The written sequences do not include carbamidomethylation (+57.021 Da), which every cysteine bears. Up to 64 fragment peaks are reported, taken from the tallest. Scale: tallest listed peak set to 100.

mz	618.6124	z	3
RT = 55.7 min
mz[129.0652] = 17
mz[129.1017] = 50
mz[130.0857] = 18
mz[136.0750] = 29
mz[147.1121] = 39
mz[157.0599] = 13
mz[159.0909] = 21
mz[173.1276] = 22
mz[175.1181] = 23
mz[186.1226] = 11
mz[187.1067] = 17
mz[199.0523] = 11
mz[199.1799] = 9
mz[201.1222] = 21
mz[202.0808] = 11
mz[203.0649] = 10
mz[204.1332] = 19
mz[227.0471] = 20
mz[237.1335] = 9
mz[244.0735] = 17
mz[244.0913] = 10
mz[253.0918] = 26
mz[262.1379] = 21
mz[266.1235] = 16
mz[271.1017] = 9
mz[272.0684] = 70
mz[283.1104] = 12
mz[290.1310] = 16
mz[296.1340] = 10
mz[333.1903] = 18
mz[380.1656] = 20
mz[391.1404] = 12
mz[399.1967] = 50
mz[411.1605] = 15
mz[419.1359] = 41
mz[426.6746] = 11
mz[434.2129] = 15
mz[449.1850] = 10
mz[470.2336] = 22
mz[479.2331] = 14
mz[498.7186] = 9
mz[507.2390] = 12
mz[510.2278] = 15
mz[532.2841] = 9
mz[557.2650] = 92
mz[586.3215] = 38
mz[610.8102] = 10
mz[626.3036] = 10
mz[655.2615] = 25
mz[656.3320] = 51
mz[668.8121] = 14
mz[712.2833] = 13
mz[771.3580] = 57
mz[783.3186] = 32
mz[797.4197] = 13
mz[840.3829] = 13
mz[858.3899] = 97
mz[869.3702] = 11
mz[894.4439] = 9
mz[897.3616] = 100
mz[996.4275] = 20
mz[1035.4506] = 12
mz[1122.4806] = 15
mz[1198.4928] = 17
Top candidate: CQ(-17.03)FVHQNVSDVSAHDK
Assignment confidence: medium, 75%
Fragment ions:
mz[129.0652] = 17 (?)
mz[129.1017] = 50 (y1-H2O)
mz[130.0857] = 18 (y1-NH3)
mz[136.0750] = 29 (?)
mz[147.1121] = 39 (y1)
mz[157.0599] = 13 (?)
mz[159.0909] = 21 (?)
mz[173.1276] = 22 (?)
mz[175.1181] = 23 (?)
mz[186.1226] = 11 (?)
mz[187.1067] = 17 (int VS)
mz[199.0523] = 11 (?)
mz[199.1799] = 9 (?)
mz[201.1222] = 21 (?)
mz[202.0808] = 11 (?)
mz[203.0649] = 10 (int SD)
mz[204.1332] = 19 (?)
mz[227.0471] = 20 (?)
mz[237.1335] = 9 (int VH)
mz[244.0735] = 17 (a2)
mz[244.0913] = 10 (?)
mz[253.0918] = 26 (int HD)
mz[262.1379] = 21 (y2)
mz[266.1235] = 16 (int HQ)
mz[271.1017] = 9 (?)
mz[272.0684] = 70 (b2)
mz[283.1104] = 12 (?)
mz[290.1310] = 16 (?)
mz[296.1340] = 10 (int SAH)
mz[333.1903] = 18 (?)
mz[380.1656] = 20 (int HQN)
mz[391.1404] = 12 (a3)
mz[399.1967] = 50 (y3)
mz[411.1605] = 15 (int SAHD)
mz[419.1359] = 41 (b3)
mz[426.6746] = 11 (?)
mz[434.2129] = 15 (?)
mz[449.1850] = 10 (b7++)
mz[470.2336] = 22 (y4)
mz[479.2331] = 14 (y9++)
mz[498.7186] = 9 (b8++)
mz[507.2390] = 12 (?)
mz[510.2278] = 15 (?)
mz[532.2841] = 9 (?)
mz[557.2650] = 92 (y5)
mz[586.3215] = 38 (?)
mz[610.8102] = 10 (?)
mz[626.3036] = 10 (?)
mz[655.2615] = 25 (b5)
mz[656.3320] = 51 (y6)
mz[668.8121] = 14 (y12++)
mz[712.2833] = 13 (?)
mz[771.3580] = 57 (y7)
mz[783.3186] = 32 (b6)
mz[797.4197] = 13 (?)
mz[840.3829] = 13 (y8-H2O)
mz[858.3899] = 97 (y8)
mz[869.3702] = 11 (a7)
mz[894.4439] = 9 (?)
mz[897.3616] = 100 (b7)
mz[996.4275] = 20 (b8)
mz[1035.4506] = 12 (?)
mz[1122.4806] = 15 (?)
mz[1198.4928] = 17 (b10)

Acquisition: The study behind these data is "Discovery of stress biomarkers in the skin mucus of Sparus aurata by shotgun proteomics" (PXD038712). The sample was prepared from Sparus aurata. Conditions of this sample: material: skin mucus; treatment: hypoxia. The enzyme used for digestion was trypsin. Spectra were acquired on Q Exactive.